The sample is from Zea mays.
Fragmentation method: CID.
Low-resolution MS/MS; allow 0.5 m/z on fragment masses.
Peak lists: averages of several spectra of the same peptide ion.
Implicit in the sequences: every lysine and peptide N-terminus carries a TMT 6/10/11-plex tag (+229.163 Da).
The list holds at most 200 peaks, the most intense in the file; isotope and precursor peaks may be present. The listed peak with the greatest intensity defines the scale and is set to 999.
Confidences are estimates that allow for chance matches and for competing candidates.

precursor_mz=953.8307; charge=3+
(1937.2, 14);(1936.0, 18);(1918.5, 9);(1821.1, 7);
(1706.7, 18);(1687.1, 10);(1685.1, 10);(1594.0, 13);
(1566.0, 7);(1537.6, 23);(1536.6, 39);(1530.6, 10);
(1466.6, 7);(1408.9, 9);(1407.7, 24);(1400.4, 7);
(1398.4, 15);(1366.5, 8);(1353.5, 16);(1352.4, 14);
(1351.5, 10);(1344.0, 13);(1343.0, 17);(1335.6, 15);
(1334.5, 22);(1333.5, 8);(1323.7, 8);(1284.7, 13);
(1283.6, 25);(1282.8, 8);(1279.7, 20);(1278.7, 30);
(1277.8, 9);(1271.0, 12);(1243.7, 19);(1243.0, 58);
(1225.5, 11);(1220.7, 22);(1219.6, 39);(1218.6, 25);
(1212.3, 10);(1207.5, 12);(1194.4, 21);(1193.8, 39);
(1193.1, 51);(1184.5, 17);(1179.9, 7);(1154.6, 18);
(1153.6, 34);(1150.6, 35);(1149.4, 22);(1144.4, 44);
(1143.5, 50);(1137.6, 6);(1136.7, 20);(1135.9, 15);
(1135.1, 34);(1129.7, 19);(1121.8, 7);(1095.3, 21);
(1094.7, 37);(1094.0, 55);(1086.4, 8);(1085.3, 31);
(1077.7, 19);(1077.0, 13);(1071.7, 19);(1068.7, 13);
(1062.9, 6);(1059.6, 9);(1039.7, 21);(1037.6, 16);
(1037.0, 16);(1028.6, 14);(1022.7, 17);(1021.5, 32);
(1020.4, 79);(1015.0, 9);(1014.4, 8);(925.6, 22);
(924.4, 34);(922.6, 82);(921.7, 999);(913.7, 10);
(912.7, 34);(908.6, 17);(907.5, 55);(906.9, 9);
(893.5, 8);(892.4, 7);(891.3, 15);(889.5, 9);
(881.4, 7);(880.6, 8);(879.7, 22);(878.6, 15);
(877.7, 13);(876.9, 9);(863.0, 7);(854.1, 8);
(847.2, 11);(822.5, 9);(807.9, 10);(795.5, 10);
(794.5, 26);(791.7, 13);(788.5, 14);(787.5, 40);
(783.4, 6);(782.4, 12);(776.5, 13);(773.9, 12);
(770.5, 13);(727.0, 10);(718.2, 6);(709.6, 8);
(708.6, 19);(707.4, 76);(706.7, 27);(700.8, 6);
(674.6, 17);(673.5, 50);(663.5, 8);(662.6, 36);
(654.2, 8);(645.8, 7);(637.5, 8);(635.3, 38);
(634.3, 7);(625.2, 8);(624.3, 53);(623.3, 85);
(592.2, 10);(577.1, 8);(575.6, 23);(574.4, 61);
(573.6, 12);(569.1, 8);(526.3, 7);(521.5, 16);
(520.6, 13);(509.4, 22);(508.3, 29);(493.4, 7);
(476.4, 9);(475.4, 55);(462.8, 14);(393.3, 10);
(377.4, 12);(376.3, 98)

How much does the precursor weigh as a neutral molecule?
Subtract 1.00728 from the m/z and multiply the result by 3: 2858.470 Da.

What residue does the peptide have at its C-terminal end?
Lysine, symbol K.

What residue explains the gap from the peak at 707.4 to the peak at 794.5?
With a residue mass of 87.0, serine (S) matches the gap of 87.1.

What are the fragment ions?
y1 = 376.3; b8 = 1020.4; b5 = 707.4; y3 = 574.4; b18(2+) = 1094.0; y2 = 475.4; b20(2+) = 1193.1; y4 = 673.5; b19(2+) = 1143.5; y5 = 787.5; b12 = 1536.6; y10(2+) = 662.6; y8 = 1153.6; b8+i = 1021.5; b10 = 1278.7; b6 = 794.5; b11 = 1407.7; b12+i = 1537.6; y3+i = 575.6; y7 = 1039.7; b10+i = 1279.7; y8-NH3 = 1136.7; b5+i = 708.6; y8+i = 1154.6; y4+i = 674.6; y5+i = 788.5; y1+i = 377.4; b6+i = 795.5; y2+i = 476.4; y8-NH3+i = 1137.6

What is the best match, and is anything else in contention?
AGYADSLIEEEEGLNDHNVVVK - 99%

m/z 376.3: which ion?
Assignment for m/z 376.3: y1, i.e. the last residue (K), charge 1+.

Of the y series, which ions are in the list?
y1, y2, y3, y4, y5, y7, y8 and y10.

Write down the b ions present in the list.
b5, b6, b8, b10, b11, b12, b18, b19 and b20.